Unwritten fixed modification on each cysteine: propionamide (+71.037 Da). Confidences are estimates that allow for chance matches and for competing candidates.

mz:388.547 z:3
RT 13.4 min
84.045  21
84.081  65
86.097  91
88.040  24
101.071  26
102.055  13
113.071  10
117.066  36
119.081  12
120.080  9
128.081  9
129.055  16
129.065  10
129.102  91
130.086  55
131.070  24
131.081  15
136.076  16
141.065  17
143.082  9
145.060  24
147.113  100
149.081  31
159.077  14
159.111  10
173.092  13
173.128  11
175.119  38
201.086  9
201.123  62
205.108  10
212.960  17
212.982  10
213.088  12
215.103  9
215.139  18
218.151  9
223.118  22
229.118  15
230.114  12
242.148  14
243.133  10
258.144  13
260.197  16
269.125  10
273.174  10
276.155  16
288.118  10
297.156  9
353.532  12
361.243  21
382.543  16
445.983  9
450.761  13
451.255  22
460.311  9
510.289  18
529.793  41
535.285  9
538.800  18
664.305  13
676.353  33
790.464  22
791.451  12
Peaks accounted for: Imm-Q-NH3 84.05, Imm-K-NH3 84.08, Imm-L/I 86.10, Imm-D 88.04, Imm-Q 101.07, a2 117.07, y1-H2O 129.10, y1-NH3 130.09, b2 145.06, y1 147.11, y2 260.20, y3 361.24, precursor-H2O^3+ 382.54, y8-H2O^2+ 450.76, y8-NH3^2+ 451.26, y4 460.31, y9^2+ 510.29, y10-H2O^2+ 529.79, y10^2+ 538.80, y7 790.46
Candidate: SGTQSDKVTLK
Confidence in the match: 99%
Molecular formula: C48H86N14O19
Share of listed intensity explained: 52%
Bonds covered: 7 of 10
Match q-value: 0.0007
Organism: Bos taurus
Residues the ladder does not order: T3-Q4, S5-K7

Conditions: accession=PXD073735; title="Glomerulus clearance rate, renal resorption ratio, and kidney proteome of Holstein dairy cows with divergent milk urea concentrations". Derived from Bos taurus. Experimental condition: strain: German Holstein; material: kidney cortex and medulla; medium: total mixed ration, 15% crude protein. Digestion protease: trypsin. Acquisition instrument: Q Exactive HF.